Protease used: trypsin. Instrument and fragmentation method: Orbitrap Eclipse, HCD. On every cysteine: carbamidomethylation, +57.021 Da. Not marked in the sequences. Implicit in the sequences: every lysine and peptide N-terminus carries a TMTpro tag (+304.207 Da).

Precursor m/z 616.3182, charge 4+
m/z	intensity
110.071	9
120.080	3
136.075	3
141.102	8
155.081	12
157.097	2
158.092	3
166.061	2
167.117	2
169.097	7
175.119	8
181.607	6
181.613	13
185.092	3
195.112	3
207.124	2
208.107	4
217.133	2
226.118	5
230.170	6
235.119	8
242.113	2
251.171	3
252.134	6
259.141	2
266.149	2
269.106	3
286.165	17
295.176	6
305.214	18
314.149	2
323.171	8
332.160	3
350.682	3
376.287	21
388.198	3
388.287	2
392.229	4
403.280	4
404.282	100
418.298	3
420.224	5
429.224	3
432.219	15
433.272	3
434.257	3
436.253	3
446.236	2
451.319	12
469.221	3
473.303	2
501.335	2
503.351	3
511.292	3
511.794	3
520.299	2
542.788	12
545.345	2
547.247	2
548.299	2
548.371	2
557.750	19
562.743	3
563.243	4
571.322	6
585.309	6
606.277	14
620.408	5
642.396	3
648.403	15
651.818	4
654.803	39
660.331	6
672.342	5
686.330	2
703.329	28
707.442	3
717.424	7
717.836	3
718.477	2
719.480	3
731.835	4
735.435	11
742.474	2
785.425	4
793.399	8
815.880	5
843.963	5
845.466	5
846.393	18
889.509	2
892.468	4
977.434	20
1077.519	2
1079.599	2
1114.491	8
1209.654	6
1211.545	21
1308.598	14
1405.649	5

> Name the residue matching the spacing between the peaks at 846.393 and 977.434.
The residue mass of methionine (M) is 131.040, which matches the gap of 131.041.

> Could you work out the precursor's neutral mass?
Take the m/z, subtract 1.00728, multiply what remains by 4, and you get 2461.244 Da.

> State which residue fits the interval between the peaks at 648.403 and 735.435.
It works out to 87.032, which fits serine (S) (residue mass 87.032).

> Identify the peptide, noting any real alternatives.
VPFSPGPAPPPHMGELDQER, confident, 99%

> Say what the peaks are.
175.119 -> y1; 432.219 -> y3; 547.247 -> y4; 660.331 -> y5; 846.393 -> y7; 977.434 -> y8; 1114.491 -> y9; 557.750 -> y9^2+; 1211.545 -> y10; 606.277 -> y10^2+; 1308.598 -> y11; 654.803 -> y11^2+; 1405.649 -> y12; 703.329 -> y12^2+; 469.221 -> y12^3+; 815.880 -> y15^2+; 404.282 -> b1; 501.335 -> b2; 648.403 -> b3; 735.435 -> b4; 889.509 -> b6; 158.092 -> y1-NH3; 717.424 -> b4-H2O; 376.287 -> a1; 620.408 -> a3; 707.442 -> a4; 141.102 -> internal-PA-CO; 155.081 -> internal-PG; 157.097 -> internal-SP-CO; 167.117 -> internal-PP-CO; 169.097 -> internal-PA; 185.092 -> internal-SP; 195.112 -> internal-PP; 207.124 -> internal-PH-CO; 226.118 -> internal-GPA; 235.119 -> internal-PH; 242.113 -> internal-SPG; 252.134 -> internal-PGP; 266.149 -> internal-PAP; 269.106 -> internal-HM; 314.149 -> internal-PFS-H2O; 323.171 -> internal-PGPA; 332.160 -> internal-PFS; 420.224 -> internal-PGPAP; 429.224 -> internal-PPPH; 110.071 -> imm(H); 120.080 -> imm(F); 305.214 -> tag ion

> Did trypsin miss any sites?
Missed sites: 0.

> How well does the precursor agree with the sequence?
Calc. m/z 616.3169, error +2.1 ppm.

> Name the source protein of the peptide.
GRB10-interacting GYF protein 2 (GIGYF2, Q6Y7W6), residues 590 to 609.